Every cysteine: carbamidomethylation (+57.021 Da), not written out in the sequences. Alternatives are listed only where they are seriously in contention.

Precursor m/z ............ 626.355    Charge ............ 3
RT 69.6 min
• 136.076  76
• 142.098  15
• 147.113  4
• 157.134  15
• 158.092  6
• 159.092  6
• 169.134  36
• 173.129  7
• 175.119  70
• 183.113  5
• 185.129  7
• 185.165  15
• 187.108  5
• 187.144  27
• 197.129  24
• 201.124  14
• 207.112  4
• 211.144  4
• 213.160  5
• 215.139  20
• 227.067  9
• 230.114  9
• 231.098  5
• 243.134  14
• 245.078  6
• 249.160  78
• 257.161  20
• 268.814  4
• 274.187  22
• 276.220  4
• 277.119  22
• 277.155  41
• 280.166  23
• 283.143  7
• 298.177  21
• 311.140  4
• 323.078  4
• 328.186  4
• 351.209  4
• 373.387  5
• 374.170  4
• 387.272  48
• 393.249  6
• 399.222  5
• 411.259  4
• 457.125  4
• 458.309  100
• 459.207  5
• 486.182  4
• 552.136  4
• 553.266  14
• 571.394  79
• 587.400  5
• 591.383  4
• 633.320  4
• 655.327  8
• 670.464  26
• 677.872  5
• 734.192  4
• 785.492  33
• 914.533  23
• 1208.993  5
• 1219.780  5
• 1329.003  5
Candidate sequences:
* LYFEPVTLEDVLAIVR | firm
Modifications: none; Chemical formula: C89H141N19O25; Theoretical neutral mass: 1876.0346 Da; Backbone bonds with an ion: 10 of 15; Protein: Carbamoyl phosphate synthase large chain (carB, A0AAW4AVH4); Protein positions: 615-630; Observed mass: 1876.043 Da; Residues the ladder does not order: L1-Y2, F3-E4, P5-L8
Identified fragments: imm. Y at 136.076 | internal LA-CO at 157.134 | y1-NH3+ at 158.092 | internal PV-CO at 169.134 | internal VT-CO at 173.129 | y1+ at 175.119 | internal VT-H2O at 183.113 | internal LA at 185.129 | internal VL-CO at 185.165 | internal TL-CO at 187.144 | internal PV at 197.129 | internal VT at 201.124 | internal VL at 213.160 | internal TL at 215.139 | internal ED-H2O at 227.067 | internal LE at 243.134 | internal ED at 245.078 | a2+ at 249.160 | y2-NH3+ at 257.161 | y2+ at 274.187 | internal FE at 277.119 | b2+ at 277.155 | internal PVT-H2O at 280.166 | internal YF-CO at 283.143 | internal PVT at 298.177 | internal YF at 311.140 | internal DVL at 328.186 | internal FEP at 374.170 | y3+ at 387.272 | y7++ at 393.249 | internal DVLA at 399.222 | internal PVTL at 411.259 | y4+ at 458.309 | internal TLED at 459.207 | b4+ at 553.266 | y5+ at 571.394 | internal PVTLED at 655.327 | y6+ at 670.464 | y7+ at 785.492 | y8+ at 914.533

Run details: The sample material stems from Vibrio anguillarum. The study examines how the fish pathogen Vibrio anguillarum adapts its proteome to conditions mimicking vibriosis: growth phase, oxidative stress, iron limitation and exposure to salmon serum (complement). Cell pellets and secretomes were profiled by label-free proteomics. The proteins had been digested by trypsin. How were the spectra acquired? On Q Exactive, using HCD.